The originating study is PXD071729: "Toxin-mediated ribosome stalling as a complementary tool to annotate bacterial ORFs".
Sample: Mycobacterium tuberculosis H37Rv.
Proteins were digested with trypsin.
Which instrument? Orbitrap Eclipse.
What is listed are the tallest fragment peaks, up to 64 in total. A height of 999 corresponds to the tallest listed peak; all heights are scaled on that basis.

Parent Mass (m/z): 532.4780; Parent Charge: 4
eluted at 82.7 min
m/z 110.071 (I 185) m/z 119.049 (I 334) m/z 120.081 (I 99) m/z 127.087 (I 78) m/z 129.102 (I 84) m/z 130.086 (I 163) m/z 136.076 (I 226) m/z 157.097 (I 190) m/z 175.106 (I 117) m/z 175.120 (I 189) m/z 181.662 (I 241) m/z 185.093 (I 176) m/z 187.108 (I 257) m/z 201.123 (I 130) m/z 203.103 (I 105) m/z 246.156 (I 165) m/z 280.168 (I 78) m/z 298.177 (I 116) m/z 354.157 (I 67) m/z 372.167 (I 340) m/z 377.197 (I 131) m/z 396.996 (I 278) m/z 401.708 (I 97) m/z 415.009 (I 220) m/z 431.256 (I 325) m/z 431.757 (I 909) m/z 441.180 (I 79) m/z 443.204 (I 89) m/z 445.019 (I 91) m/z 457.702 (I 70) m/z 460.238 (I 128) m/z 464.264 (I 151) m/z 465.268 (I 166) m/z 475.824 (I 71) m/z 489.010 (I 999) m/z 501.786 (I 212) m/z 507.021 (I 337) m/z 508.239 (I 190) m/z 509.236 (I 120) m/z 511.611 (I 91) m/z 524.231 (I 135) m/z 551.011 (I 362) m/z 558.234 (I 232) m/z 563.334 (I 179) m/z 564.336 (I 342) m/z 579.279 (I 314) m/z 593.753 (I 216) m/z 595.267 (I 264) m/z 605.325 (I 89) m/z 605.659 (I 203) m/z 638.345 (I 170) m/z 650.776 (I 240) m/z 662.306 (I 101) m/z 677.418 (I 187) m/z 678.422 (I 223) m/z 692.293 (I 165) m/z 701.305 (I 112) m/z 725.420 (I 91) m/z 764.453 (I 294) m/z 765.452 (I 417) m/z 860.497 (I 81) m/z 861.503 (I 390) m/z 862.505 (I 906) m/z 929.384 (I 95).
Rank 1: AYHAMSSTHEANTM(ox)AMMAR
Confidence: 0.80
Other candidates: AYHAMSSTHEANTMAM(ox)MAR 0.15
The peaks do not settle the modification site.
Neutral mass: 2125.883 Da
Explained peaks under the best match:
m/z 110.071 (I 185)[immonium H] m/z 119.049 (I 334)[unassigned] m/z 120.081 (I 99)[unassigned] m/z 127.087 (I 78)[unassigned] m/z 129.102 (I 84)[unassigned] m/z 130.086 (I 163)[unassigned] m/z 136.076 (I 226)[immonium Y] m/z 157.097 (I 190)[unassigned] m/z 175.106 (I 117)[unassigned] m/z 175.120 (I 189)[y1] m/z 181.662 (I 241)[unassigned] m/z 185.093 (I 176)[unassigned] m/z 187.108 (I 257)[unassigned] m/z 201.123 (I 130)[unassigned] m/z 203.103 (I 105)[unassigned] m/z 246.156 (I 165)[y2] m/z 280.168 (I 78)[unassigned] m/z 298.177 (I 116)[unassigned] m/z 354.157 (I 67)[b3-H2O] m/z 372.167 (I 340)[b3] m/z 377.197 (I 131)[y3] m/z 396.996 (I 278)[unassigned] m/z 401.708 (I 97)[unassigned] m/z 415.009 (I 220)[unassigned] m/z 431.256 (I 325)[unassigned] m/z 431.757 (I 909)[unassigned] m/z 441.180 (I 79)[unassigned] m/z 443.204 (I 89)[b4] m/z 445.019 (I 91)[unassigned] m/z 457.702 (I 70)[unassigned] m/z 460.238 (I 128)[unassigned] m/z 464.264 (I 151)[unassigned] m/z 465.268 (I 166)[unassigned] m/z 475.824 (I 71)[unassigned] m/z 489.010 (I 999)[unassigned] m/z 501.786 (I 212)[unassigned] m/z 507.021 (I 337)[unassigned] m/z 508.239 (I 190)[y4] m/z 509.236 (I 120)[unassigned] m/z 511.611 (I 91)[unassigned] m/z 524.231 (I 135)[unassigned] m/z 551.011 (I 362)[unassigned] m/z 558.234 (I 232)[b10 2+] m/z 563.334 (I 179)[unassigned] m/z 564.336 (I 342)[unassigned] m/z 579.279 (I 314)[y5] m/z 593.753 (I 216)[b11 2+] m/z 595.267 (I 264)[unassigned] m/z 605.325 (I 89)[unassigned] m/z 605.659 (I 203)[unassigned] m/z 638.345 (I 170)[unassigned] m/z 650.776 (I 240)[b12 2+] m/z 662.306 (I 101)[unassigned] m/z 677.418 (I 187)[unassigned] m/z 678.422 (I 223)[unassigned] m/z 692.293 (I 165)[b13-H2O 2+] m/z 701.305 (I 112)[b13 2+] m/z 725.420 (I 91)[unassigned] m/z 764.453 (I 294)[unassigned] m/z 765.452 (I 417)[unassigned] m/z 860.497 (I 81)[unassigned] m/z 861.503 (I 390)[unassigned] m/z 862.505 (I 906)[unassigned] m/z 929.384 (I 95)[unassigned].